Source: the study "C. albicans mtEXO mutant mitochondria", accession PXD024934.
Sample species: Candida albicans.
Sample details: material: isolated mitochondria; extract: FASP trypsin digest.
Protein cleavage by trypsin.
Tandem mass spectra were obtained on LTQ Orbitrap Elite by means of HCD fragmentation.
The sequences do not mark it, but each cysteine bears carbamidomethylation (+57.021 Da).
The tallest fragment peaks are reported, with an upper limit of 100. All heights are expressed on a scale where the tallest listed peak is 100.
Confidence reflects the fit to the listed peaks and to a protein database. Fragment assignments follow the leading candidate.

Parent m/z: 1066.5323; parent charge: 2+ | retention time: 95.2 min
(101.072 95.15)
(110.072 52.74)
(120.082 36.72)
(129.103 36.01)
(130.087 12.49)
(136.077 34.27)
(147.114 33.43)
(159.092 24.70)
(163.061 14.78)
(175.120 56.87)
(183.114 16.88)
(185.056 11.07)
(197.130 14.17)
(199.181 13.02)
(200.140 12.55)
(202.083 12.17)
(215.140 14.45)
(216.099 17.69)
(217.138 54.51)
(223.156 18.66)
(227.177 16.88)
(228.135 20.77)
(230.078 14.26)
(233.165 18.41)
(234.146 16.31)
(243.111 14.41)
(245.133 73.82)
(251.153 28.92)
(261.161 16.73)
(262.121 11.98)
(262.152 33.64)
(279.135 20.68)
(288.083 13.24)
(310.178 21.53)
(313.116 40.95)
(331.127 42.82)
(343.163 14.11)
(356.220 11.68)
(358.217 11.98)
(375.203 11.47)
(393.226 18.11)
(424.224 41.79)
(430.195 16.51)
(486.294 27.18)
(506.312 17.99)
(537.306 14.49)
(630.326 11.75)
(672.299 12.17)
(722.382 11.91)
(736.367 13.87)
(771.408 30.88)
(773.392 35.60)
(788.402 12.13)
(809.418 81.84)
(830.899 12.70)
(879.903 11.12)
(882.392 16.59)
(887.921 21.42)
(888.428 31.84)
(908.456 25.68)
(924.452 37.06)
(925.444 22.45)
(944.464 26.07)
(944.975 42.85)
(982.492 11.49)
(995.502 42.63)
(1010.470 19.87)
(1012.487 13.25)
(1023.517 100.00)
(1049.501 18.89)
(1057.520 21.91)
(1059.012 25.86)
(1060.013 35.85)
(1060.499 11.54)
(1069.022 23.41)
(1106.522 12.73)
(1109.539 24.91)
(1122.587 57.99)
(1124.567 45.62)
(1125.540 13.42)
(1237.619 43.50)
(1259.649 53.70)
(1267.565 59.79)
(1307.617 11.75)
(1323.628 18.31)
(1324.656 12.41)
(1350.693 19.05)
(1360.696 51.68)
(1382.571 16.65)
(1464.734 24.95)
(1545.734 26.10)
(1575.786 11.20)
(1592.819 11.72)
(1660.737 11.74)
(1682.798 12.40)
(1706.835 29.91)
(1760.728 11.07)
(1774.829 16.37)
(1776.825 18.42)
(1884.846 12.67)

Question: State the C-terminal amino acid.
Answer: Arginine, i.e. R.

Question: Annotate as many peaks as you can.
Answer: 101.07 is imm Q; 110.07 is imm H; 120.08 is imm F; 175.12 is y1; 217.14 is a2; 245.13 is b2; 343.16 is int. IND; 358.22 is b3; 393.23 is y3; 506.31 is y4; 630.33 is y11++; 722.38 is y6; 736.37 is y13-NH3++; 773.39 is y14++; 809.42 is y7; 830.90 is y15++; 887.92 is y16++; 888.43 is y16++ 13C; 924.45 is y8; 944.46 is y17++; 1010.47 is b9; 1023.52 is y9; 1057.52 is parent-H2O++; 1109.54 is b10; 1122.59 is y10; 1259.65 is y11; 1323.63 is b12; 1360.70 is y12; 1774.83 is y16

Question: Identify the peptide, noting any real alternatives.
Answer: MLINDGQTHVVDSSELAFR
Est. probability: 0.99